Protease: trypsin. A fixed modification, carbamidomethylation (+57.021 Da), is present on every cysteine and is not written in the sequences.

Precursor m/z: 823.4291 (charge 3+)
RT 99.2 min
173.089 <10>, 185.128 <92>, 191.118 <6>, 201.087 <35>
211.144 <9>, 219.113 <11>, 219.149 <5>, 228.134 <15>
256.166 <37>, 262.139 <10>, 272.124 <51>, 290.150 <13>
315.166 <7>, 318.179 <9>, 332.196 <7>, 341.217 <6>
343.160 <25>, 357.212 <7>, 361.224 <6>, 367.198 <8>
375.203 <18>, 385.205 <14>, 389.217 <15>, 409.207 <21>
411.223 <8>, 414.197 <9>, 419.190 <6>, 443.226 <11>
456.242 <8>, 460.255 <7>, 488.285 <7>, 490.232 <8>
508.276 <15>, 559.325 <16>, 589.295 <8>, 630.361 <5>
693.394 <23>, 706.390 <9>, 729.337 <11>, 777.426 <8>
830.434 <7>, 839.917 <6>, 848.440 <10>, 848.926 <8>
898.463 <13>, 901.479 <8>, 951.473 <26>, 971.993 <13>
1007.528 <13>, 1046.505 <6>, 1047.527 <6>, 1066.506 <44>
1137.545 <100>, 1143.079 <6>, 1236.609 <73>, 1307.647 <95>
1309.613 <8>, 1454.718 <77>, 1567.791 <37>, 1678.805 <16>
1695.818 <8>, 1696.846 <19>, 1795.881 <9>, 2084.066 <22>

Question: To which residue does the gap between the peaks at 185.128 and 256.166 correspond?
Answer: The residue mass of alanine (A) is 71.037, which matches the gap of 71.038.

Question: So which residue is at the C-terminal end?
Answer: It is lysine (K).

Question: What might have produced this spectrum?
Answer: LAAEAAFVQLFAVADEEGKVFDK - 99%

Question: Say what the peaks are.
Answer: y(2) 262.14 | y(3) 409.21 | y(4) 508.28 | y(6) 693.39 | y(8) 951.47 | y(9) 1066.51 | y(10) 1137.55 | y(11) 1236.61 | y(12) 1307.65 | y(13) 1454.72 | y(14) 1567.79 | y(15)^2+ 848.44 | y(19) 2084.07 | b(2) 185.13 | b(3) 256.17 | b(4) 385.21 | b(5) 456.24 | b(9) 901.48 | y(15)-17^2+ 839.92 | b(4)-18 367.20 | b(19)-18^2+ 971.99 | a(4) 357.21 | AF-28 internal 191.12 | AE internal 201.09 | AF internal 219.11 | VQ internal 228.13 | AAE internal 272.12 | AAF internal 290.15 | EGK internal 315.17 | AFV internal 318.18 | LFA internal 332.20 | VQL internal 341.22 | AAEA internal 343.16 | FVQ internal 375.20 | QLF internal 389.22 | EAAF internal 419.19 | QLFA internal 460.26 | FVQL internal 488.29

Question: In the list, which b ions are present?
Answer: b2, b3, b4, b5 and b9.